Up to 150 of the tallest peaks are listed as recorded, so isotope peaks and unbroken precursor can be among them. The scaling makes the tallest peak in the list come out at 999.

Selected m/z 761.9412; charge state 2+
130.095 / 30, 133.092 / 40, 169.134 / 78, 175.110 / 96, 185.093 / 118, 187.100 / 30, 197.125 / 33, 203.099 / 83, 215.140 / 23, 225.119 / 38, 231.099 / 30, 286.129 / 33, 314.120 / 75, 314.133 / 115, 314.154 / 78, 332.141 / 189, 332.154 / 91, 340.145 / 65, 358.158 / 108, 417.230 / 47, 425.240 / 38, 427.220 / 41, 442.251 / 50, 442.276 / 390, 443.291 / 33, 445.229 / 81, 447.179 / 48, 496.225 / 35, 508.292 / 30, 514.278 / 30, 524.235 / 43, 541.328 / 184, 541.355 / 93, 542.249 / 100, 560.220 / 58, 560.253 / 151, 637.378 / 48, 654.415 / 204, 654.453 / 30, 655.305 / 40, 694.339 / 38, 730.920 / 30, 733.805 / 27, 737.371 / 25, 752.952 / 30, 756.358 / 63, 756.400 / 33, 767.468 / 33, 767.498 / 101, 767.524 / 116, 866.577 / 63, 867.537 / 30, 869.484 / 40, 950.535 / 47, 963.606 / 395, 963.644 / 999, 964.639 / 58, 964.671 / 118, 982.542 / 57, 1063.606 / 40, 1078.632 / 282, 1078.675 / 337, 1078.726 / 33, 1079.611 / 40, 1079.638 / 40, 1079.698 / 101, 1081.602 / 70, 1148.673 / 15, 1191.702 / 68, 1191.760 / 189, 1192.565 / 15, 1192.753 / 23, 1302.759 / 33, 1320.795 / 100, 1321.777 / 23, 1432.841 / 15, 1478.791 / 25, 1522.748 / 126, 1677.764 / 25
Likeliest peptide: TTEIDPVLLVPGLR (confidence 0.99)
Calculated mass: 1521.8766 Da
Share of listed intensity explained: 53%
Backbone bonds with an ion: 8 of 13
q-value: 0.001
From protein: C2 domain-containing protein (T265_03596, A0A074ZR69)
Taxon: Opisthorchis viverrini
Neutral mass: 1521.868 Da
Identified fragments: 175.110 = a2 | 185.093 = b2-H2O | 203.099 = b2 | 231.099 = int(TE) | 314.133 = b3-H2O | 332.141 = b3 | 358.158 = int(EID) | 425.240 = int(IDPV) | 427.220 = b4-H2O | 442.276 = y4 | 445.229 = b4 | 541.355 = y5 | 542.249 = b5-H2O | 560.253 = b5 | 752.952 = parent-H2O++ | 767.524 = y7 | 866.577 = y8 | 963.644 = y9 | 964.639 = y9 13C | 982.542 = b9 | 1063.606 = b10-H2O | 1078.675 = y10 | 1081.602 = b10 | 1191.760 = y11 | 1192.753 = y11 13C | 1302.759 = y12-H2O | 1320.795 = y12

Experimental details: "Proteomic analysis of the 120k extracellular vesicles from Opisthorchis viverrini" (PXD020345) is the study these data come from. Species: Opisthorchis viverrini. Experimental condition: material: 120k extracellular vesicles from adult worm excretory/secretory products; medium: RPMI 1640 with 1% glucose; extract: surface peptides (trypsin shaving). enzyme=trypsin. The mass spectrometer used for acquisition was TripleTOF 6600.